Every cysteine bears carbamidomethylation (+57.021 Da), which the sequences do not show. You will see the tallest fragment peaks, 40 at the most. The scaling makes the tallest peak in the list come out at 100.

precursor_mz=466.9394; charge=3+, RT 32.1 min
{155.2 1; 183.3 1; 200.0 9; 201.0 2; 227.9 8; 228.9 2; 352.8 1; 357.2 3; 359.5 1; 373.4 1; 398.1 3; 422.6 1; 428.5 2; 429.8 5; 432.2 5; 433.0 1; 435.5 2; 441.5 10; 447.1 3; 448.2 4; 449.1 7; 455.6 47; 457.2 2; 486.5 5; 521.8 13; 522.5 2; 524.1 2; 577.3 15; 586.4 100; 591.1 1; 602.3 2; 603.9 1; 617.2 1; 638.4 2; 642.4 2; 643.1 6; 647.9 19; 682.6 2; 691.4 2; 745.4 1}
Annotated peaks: 429.8 y7 2+; 486.5 y8 2+ +L; 521.8 y9 2+ +A; 586.4 y10 2+ +E; 643.1 y11 2+ +L; 577.3 y10-H2O 2+; 200.0 a2
Suggested sequence: NLEALIKENVQK
Certainty: confident, 99%
Mods: none
Molecular formula: C61H107N17O20
Monoisotopic mass: 1397.7878 Da
Intensity explained: 51%
Bond coverage: 5 of 11
From protein: HPr kinase/phosphorylase (hprK, A0A2T5IMG9)
Position in protein: 299-310
Species: Trichococcus patagoniensis
Residues the ladder does not order: I6-K12

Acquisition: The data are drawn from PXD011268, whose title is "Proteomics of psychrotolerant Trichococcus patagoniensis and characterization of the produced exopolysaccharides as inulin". Species: Trichococcus patagoniensis. The digestion used trypsin. Instrument: LTQ Orbitrap; fragmentation: CID. Low-resolution MS/MS; allow 0.5 m/z on fragment masses.